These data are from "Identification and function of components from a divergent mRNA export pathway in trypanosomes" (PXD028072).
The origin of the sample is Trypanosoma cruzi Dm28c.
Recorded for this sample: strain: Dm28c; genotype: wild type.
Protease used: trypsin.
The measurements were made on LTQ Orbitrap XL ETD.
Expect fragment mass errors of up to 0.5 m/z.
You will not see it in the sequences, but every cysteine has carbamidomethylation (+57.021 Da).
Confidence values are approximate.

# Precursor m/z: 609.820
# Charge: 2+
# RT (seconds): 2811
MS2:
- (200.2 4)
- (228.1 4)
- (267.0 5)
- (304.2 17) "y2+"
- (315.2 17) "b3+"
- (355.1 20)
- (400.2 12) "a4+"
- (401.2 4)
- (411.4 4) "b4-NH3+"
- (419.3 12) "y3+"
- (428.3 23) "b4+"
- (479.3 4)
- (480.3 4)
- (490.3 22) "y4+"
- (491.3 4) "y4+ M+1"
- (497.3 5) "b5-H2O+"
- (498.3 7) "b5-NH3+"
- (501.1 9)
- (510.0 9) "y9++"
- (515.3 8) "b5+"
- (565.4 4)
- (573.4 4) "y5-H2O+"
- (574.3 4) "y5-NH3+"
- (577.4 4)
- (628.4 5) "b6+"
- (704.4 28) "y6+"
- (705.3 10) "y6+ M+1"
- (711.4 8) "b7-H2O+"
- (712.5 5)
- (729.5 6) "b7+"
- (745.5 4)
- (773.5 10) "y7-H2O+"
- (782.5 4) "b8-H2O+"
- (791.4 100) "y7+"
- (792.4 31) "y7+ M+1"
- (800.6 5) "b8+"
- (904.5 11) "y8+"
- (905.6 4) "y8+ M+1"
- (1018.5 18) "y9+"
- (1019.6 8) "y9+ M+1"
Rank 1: SLNISLTADER
Chance of being right: 0.99
Modifications: none | Formula: C50H87N15O20 | Calculated mass: 1217.6252 Da | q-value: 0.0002 | Source protein: Elongation factor 2 (TCDM_01229, V5DRS6) | Residues: 300-310 | Taxon: Trypanosoma cruzi